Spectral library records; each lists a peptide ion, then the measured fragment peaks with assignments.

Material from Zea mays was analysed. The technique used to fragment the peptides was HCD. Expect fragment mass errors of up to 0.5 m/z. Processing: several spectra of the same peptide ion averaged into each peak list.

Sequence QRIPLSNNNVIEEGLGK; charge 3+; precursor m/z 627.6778
129.52   10
147.16   5 = y1
183.15   6
186.21   8 = y2-H2O
204.16   18 = y2
229.15   7
268.22   9 = b2-NH3
285.23   15 = b2
316.28   7
317.27   7
339.38   6
370.26   6 = a3
374.31   20 = y4
381.33   8 = b3-NH3
396.23   9
398.33   30 = b3
429.29   6
453.55   11 = b8-H2O++
462.37   16 = b8++
485.36   7 = y5-H2O
488.50   5
496.61   7
502.20   14
503.41   24 = y5
504.33   5 = y5 isotope
510.69   20
511.44   6
512.39   7
519.52   19 = b9++
529.34   6
537.69   8
546.54   7
551.63   7
560.48   12
569.03   13 = b10++
580.47   9 = a5
591.43   9 = b5-NH3
608.47   30 = b5
609.50   7 = b5 isotope
614.39   14 = y6-H2O
616.45   5 = b11-H2O++
622.32   6
632.42   43 = y6
633.42   9 = y6 isotope
662.57   9
677.53   9 = b6-H2O
695.50   14 = b6
697.86   11
745.54   100 = y7
746.52   26 = y7 isotope
754.40   8 = b13++
755.34   6
809.56   19 = b7
810.58   6 = b7 isotope
818.90   7
844.59   23 = y8
845.64   7 = y8 isotope
854.62   9
923.60   13 = b8
924.59   6 = b8 isotope
958.53   10 = y9
1020.58   12 = b9-NH3
1037.63   17 = b9
1038.60   8 = b9 isotope
Reliability: 0.99